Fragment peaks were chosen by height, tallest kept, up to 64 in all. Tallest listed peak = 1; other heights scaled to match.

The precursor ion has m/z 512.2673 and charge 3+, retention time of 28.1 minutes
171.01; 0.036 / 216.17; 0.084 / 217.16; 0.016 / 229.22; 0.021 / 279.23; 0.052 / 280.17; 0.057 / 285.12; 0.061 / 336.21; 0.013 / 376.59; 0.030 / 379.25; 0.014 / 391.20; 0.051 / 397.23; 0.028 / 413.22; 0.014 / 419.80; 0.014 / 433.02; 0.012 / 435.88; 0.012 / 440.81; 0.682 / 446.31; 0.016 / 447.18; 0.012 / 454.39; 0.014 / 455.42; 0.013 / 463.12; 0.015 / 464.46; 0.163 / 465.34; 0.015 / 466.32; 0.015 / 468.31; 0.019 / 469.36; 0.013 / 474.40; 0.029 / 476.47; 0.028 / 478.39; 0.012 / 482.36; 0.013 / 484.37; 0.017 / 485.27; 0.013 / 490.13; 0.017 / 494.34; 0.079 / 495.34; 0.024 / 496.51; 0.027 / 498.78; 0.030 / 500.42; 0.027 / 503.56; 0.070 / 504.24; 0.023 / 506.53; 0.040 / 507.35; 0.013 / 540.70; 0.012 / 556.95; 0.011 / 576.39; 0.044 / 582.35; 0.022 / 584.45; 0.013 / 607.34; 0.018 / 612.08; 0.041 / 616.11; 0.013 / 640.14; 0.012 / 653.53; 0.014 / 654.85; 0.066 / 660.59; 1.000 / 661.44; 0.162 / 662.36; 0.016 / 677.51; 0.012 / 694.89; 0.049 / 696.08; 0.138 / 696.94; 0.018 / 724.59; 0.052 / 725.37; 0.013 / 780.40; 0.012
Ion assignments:
216.17: b3
440.81: y12+++
464.46: y13+++ or b10++
494.34: y4
495.34: y4 isotope
576.39: y10++
612.08: y11++
660.59: y12++
696.08: y13++
724.59: y14++
Candidate: SGAPAAESKEIVRGY
Est. probability: 99%
Mods: none
Error: +0.9 ppm
Backbone bonds with an ion: 6 of 14
Organism: Homo sapiens
Cleavage: one end was not made by the enzyme
Order not fixed by the main ion series: A6-I11, V12-Y15

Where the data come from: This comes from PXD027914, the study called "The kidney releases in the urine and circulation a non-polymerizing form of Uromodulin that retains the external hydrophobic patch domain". The material is from Homo sapiens. Sample conditions: method: Orbitrap Fusion Lumos, chymotrypsin digest, CID. Digest: chymotrypsin. These are CID spectra. Expect fragment mass errors of up to 0.5 m/z.